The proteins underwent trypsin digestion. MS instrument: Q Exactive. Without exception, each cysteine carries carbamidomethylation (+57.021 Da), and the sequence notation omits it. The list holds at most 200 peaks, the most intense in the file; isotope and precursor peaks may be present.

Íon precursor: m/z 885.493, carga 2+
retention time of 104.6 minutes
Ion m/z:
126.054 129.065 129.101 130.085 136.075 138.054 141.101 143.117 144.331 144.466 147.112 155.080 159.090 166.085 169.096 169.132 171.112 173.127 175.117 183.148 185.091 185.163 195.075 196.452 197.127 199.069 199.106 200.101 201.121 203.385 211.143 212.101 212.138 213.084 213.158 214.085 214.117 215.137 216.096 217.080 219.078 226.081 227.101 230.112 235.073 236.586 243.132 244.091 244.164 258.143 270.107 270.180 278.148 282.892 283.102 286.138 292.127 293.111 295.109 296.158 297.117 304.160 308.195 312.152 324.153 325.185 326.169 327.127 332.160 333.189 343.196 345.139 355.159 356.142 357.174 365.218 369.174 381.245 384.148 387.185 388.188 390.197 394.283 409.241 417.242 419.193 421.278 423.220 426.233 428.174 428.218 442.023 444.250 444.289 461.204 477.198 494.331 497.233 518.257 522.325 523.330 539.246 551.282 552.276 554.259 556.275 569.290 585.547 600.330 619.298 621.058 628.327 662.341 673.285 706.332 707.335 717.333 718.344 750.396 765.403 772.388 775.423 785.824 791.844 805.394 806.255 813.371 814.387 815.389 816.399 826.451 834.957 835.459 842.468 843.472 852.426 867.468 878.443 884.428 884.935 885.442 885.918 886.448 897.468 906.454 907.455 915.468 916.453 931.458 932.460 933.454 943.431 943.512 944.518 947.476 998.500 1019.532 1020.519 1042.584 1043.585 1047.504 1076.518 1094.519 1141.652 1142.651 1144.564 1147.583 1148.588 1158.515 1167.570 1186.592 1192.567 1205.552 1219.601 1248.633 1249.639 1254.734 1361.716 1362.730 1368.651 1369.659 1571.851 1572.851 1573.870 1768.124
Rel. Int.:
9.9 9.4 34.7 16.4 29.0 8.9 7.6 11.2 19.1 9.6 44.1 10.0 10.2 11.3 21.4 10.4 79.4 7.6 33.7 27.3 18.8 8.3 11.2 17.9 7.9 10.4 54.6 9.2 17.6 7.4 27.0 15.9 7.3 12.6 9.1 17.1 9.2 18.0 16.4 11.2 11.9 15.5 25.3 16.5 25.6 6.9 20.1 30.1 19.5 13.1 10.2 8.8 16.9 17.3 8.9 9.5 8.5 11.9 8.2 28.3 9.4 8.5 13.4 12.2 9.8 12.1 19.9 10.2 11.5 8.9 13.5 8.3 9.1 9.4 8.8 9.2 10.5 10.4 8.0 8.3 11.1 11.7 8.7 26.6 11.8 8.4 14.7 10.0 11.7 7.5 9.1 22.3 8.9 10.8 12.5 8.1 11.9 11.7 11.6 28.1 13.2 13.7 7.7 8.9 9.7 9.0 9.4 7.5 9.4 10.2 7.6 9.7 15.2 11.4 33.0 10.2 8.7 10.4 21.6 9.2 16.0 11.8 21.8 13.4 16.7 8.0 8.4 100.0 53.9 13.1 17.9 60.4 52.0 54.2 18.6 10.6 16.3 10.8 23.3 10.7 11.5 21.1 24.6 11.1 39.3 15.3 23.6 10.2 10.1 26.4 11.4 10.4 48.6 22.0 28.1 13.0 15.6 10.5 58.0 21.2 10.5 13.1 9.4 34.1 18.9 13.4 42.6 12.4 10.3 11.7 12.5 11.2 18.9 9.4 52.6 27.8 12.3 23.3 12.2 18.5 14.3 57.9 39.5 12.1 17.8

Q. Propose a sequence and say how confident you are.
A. TPPLLTGALTVSTQNEK
Estimated probability: 90%

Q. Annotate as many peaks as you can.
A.
mz,ion
129.101,y1-H2O+
130.085,y1-NH3+
147.112,y1+
171.112,a2+
199.106,b2+
212.101,int. TGA-H2O
230.112,int. TGA
258.143,y2-H2O+
278.148,b3-H2O+
296.158,b3+
308.195,int. PPL
343.196,int. LTGA
381.245,a4+
390.197,y3+
409.241,b4+
421.278,int. PPLL
494.331,a5+
518.257,y4+
522.325,b5+
523.330,b5+ 13C
619.298,y5+
706.332,y6+
707.335,y6+ 13C
805.394,y7+
834.957,y16++
835.459,y16++ 13C
906.454,y8+
907.455,y8+ 13C
1019.532,y9+
1147.583,y11+
1148.588,y11+ 13C
1248.633,y12+
1249.639,y12+ 13C
1361.716,y13+
1362.730,y13+ 13C
1571.851,y15+
1572.851,y15+ 13C